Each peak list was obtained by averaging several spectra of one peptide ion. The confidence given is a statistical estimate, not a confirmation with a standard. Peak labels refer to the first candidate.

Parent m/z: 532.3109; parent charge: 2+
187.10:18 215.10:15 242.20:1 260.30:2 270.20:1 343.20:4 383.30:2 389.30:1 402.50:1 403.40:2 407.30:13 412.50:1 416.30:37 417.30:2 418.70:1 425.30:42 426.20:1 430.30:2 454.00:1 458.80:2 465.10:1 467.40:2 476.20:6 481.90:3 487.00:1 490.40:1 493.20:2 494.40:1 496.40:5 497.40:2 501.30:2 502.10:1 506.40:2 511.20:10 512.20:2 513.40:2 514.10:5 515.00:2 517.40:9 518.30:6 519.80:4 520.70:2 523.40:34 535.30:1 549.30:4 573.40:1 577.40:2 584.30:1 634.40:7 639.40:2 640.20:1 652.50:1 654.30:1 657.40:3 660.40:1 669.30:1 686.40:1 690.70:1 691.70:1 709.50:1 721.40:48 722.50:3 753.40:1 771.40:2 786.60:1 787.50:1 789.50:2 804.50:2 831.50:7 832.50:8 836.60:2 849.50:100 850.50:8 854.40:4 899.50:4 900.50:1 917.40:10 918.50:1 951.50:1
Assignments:
  187.10 a2
  215.10 b2
  260.30 y2
  343.20 b3
  407.30 y3
  416.30 y7-H2O++
  425.30 y7++
  430.30 b4
  481.90 y8++
  501.30 a5
  511.20 b5-H2O
  512.20 b5-H2O iso1
  517.40 y4-H2O
  523.40 precursor-H2O++
  634.40 y5
  639.40 b6-H2O
  657.40 b6
  721.40 y6
  722.50 y6 iso1
  831.50 y7-H2O
  832.50 y7-NH3
  849.50 y7
  850.50 y7 iso1
  899.50 b8-H2O
  917.40 b8
  918.50 b8 iso1
Candidates, best first:
1) TLQSVQFLK (0.99)
Modified residues: none | Share of listed intensity explained: 80% | Bonds covered: 7 of 8 | Protein: Probable prefoldin subunit 3 (SPAC3H8.07c, Q10143) | Residues: 63-71 | Species: Schizosaccharomyces pombe

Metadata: The biological source of the sample is Schizosaccharomyces pombe. Ion dissociation was performed by CID. Low-resolution MS/MS; allow 0.5 m/z on fragment masses.